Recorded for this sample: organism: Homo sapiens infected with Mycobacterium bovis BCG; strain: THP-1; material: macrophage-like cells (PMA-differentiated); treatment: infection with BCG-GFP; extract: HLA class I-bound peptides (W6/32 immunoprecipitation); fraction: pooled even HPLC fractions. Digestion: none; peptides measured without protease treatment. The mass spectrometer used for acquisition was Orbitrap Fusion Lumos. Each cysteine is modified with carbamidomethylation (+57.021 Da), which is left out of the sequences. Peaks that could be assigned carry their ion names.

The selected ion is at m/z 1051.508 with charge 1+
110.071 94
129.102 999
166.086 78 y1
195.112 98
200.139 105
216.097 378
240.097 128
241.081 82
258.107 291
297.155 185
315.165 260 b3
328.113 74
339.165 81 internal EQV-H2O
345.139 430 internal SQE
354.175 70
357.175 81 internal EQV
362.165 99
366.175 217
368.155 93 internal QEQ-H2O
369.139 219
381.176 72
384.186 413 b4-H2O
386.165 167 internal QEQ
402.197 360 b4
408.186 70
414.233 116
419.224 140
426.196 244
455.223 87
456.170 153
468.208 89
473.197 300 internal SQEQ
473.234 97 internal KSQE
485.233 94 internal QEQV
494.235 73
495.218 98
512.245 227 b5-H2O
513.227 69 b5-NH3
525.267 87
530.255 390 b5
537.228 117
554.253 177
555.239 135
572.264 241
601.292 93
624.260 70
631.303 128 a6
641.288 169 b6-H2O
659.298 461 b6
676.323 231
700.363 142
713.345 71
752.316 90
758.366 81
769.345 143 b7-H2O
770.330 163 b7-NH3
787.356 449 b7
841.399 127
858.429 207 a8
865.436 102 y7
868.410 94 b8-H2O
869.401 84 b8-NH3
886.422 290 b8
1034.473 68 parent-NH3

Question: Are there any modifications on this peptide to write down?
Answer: No, there is none to report.

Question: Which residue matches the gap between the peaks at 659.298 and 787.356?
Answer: The difference is 128.058, which corresponds to glutamine (Q), residue mass 128.059.

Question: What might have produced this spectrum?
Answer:
  DAKSQEQVF [99%]

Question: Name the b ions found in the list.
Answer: b3, b4, b5, b6, b7 and b8.